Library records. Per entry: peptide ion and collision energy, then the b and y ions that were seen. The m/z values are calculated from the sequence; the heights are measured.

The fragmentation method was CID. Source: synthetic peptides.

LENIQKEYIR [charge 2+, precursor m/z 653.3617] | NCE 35
243.134;7 b(2)
288.203;3 y(2)
354.706;1 y(5)(2+)
357.177;19 b(3)
418.735;1 y(6)(2+)
428.232;1 b(7)(2+)
451.266;21 y(3)
470.261;8 b(4)
475.277;4 y(7)(2+)
509.764;1 b(8)(2+)
532.298;100 y(8)(2+)
566.306;1 b(9)(2+)
580.309;33 y(4)
596.820;18 y(9)(2+)
598.320;3 b(5)
708.404;37 y(5)
726.414;3 b(6)
836.462;51 y(6)
855.457;8 b(7)
949.547;14 y(7)
1018.520;3 b(8)
1063.589;13 y(8)
1131.604;8 b(9)
1192.632;1 y(9)

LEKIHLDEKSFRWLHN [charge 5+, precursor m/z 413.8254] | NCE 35
133.061;2 y(1)
186.118;1 b(3)(2+)
242.466;1 y(5)(3+)
243.134;4 b(2)
245.490;1 b(6)(3+)
270.120;1 y(2)
285.145;1 y(4)(2+)
311.190;2 b(5)(2+)
320.500;2 y(7)(3+)
363.196;3 y(5)(2+)
363.198;3 y(8)(3+)
367.732;1 b(6)(2+)
369.545;1 b(9)(3+)
371.229;1 b(3)
383.204;1 y(3)
398.556;1 b(10)(3+)
406.212;10 y(9)(3+)
425.245;100 b(7)(2+)
436.730;1 y(6)(2+)
444.555;1 y(10)(3+)
480.246;24 y(7)(2+)
482.249;3 y(11)(3+)
484.313;57 b(4)
499.612;1 b(12)(3+)
527.936;2 y(12)(3+)
544.293;1 y(8)(2+)
553.814;2 b(9)(2+)
561.639;1 b(13)(3+)
565.630;2 y(13)(3+)
569.283;1 y(4)
597.330;1 b(10)(2+)
599.333;1 b(14)(3+)
608.329;4 y(14)(3+)
621.372;1 b(5)
651.343;1 y(15)(3+)
666.328;1 y(10)(2+)
722.870;1 y(11)(2+)
725.384;1 y(5)
734.456;1 b(6)
748.915;1 b(12)(2+)
841.954;1 b(13)(2+)
849.483;1 b(7)
959.485;1 y(7)
978.525;1 b(8)

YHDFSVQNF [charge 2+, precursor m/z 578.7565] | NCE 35
166.086;5 y(1)
280.129;41 y(2)
282.116;1 b(4)(2+)
301.130;4 b(2)
375.166;1 b(6)(2+)
408.188;28 y(3)
416.156;5 b(3)
439.196;5 b(7)(2+)
496.217;62 b(8)(2+)
497.225;11 y(8)(2+)
507.256;10 y(4)
563.225;12 b(4)
594.288;4 y(5)
650.257;10 b(5)
741.357;2 y(6)
749.325;48 b(6)
856.384;3 y(7)
877.384;100 b(7)
991.427;26 b(8)
993.442;6 y(8)

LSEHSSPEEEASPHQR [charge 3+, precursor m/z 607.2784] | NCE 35
175.119;1 y(1)
201.123;3 b(2)
220.622;9 y(3)(2+)
234.116;1 b(4)(2+)
269.148;21 y(4)(2+)
303.178;16 y(2)
312.664;10 y(5)(2+)
321.148;1 b(6)(2+)
330.166;3 b(3)
348.183;14 y(6)(2+)
369.674;2 b(7)(2+)
412.704;10 y(7)(2+)
434.196;6 b(8)(2+)
440.236;15 y(3)
467.225;15 b(4)
477.225;13 y(8)(2+)
498.717;10 b(9)(2+)
537.289;100 y(4)
541.747;9 y(9)(2+)
554.257;41 b(5)
563.238;41 b(10)(2+)
590.273;46 y(10)(2+)
598.757;100 b(11)(2+)
624.321;76 y(5)
633.789;19 y(11)(2+)
641.289;14 b(6)
642.273;19 b(12)(2+)
677.305;32 y(12)(2+)
690.799;4 b(13)(2+)
695.358;38 y(6)
738.342;4 b(7)
745.835;37 y(13)(2+)
759.329;19 b(14)(2+)
810.356;12 y(14)(2+)
823.358;7 b(15)(2+)
824.401;17 y(7)
867.384;20 b(8)
953.444;5 y(8)
996.427;17 b(9)
1082.486;1 y(9)
1125.469;10 b(10)
1179.539;2 y(10)
1196.507;6 b(11)
1266.571;2 y(11)
1283.539;5 b(12)
1380.591;1 b(13)
1517.650;1 b(14)

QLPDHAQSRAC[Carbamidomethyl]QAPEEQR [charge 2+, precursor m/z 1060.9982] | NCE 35
303.178;1 y(2)
432.220;3 y(3)
561.263;1 y(4)
658.315;2 y(5)
662.326;1 b(6)
666.310;1 y(11)(2+)
729.353;1 y(6)
732.344;1 b(13)(2+)
765.858;1 y(13)(2+)
790.384;1 b(7)
834.387;100 y(14)(2+)
845.392;1 b(15)(2+)
857.411;1 y(7)
877.416;1 b(8)
891.900;1 y(15)(2+)
940.427;3 y(16)(2+)
973.942;1 b(17)(2+)
996.969;1 y(17)(2+)
1017.442;2 y(8)
1033.517;1 b(9)
1088.479;2 y(9)
1104.554;1 b(10)
1244.580;1 y(10)
1264.585;1 b(11)
1331.612;1 y(11)
1392.644;1 b(12)
1459.671;1 y(12)
1463.681;1 b(13)
1530.708;1 y(13)
1667.767;1 y(14)
1689.776;1 b(15)
1782.794;1 y(15)
1818.819;1 b(16)
1946.877;1 b(17)

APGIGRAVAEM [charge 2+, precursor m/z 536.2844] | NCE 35
150.058;1 y(1)
169.097;3 b(2)
226.119;4 b(3)
276.666;1 b(6)(2+)
279.101;5 y(2)
312.185;4 b(7)(2+)
339.203;11 b(4)
350.138;9 y(3)
361.719;7 b(8)(2+)
367.187;1 y(7)(2+)
397.238;5 b(9)(2+)
423.729;2 y(8)(2+)
449.206;2 y(4)
461.759;100 b(10)(2+)
500.766;77 y(10)(2+)
520.244;2 y(5)
552.325;5 b(6)
623.362;5 b(7)
676.345;3 y(6)
722.431;48 b(8)
733.366;49 y(7)
793.468;35 b(9)
846.450;5 y(8)
903.472;26 y(9)
922.510;24 b(10)
1000.524;1 y(10)

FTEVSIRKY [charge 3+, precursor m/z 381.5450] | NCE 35
182.081;50 y(1)
233.642;1 y(3)(2+)
249.123;22 b(2)
310.176;1 y(2)
333.700;5 y(5)(2+)
383.235;1 y(6)(2+)
417.229;1 b(7)(2+)
447.756;100 y(7)(2+)
466.277;2 y(3)
477.234;1 b(4)
481.277;7 b(8)(2+)
498.280;100 y(8)(2+)
564.266;2 b(5)
579.361;2 y(4)
666.393;6 y(5)
765.462;2 y(6)
833.452;1 b(7)
894.504;1 y(7)